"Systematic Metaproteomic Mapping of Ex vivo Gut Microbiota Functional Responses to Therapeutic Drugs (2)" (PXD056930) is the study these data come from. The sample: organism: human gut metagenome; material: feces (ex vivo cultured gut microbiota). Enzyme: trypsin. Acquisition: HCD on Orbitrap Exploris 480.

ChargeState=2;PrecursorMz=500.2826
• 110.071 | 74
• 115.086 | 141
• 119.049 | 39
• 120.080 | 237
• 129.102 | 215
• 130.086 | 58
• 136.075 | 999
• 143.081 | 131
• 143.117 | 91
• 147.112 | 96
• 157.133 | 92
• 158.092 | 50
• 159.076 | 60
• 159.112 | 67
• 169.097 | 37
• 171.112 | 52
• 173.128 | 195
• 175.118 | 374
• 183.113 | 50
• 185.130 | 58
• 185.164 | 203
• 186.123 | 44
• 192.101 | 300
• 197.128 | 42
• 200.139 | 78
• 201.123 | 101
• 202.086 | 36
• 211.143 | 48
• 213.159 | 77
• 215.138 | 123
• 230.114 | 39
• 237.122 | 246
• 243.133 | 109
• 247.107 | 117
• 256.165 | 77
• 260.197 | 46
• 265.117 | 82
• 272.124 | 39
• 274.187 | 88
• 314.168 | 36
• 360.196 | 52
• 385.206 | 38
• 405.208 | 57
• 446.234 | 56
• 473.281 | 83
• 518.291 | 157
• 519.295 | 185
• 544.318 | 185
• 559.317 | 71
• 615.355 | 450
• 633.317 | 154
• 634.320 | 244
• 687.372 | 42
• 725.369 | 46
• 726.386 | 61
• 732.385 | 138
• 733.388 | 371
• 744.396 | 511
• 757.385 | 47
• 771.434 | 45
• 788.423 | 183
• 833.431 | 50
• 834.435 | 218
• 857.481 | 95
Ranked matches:
* AAIEAALNAR [99%]
Mods: none
Calculated mass: 998.5509 Da
Precursor error: -0.2 ppm
Share of listed intensity explained: 27%
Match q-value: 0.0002
Measured neutral mass: 998.551 Da
Ions assigned: 175.12 y1 +R, 360.20 y3 +NA, 473.28 y4 +L, 544.32 y5 +A, 615.36 y6 +A, 744.40 y7 +E, 857.48 y8 +I, 143.08 b2 +AA, 256.17 b3 +I, 385.21 b4 +E, 158.09 y1-NH3, 726.39 y7-H2O, 115.09 a2, 272.12 internal EAA, 314.17 internal AIE
Another precursor seems to contribute: YTVDLTER (2+), giving 265.12 b2, 405.21 y3, 518.29 y4, 633.32 y5, 732.39 y6, 833.43 y7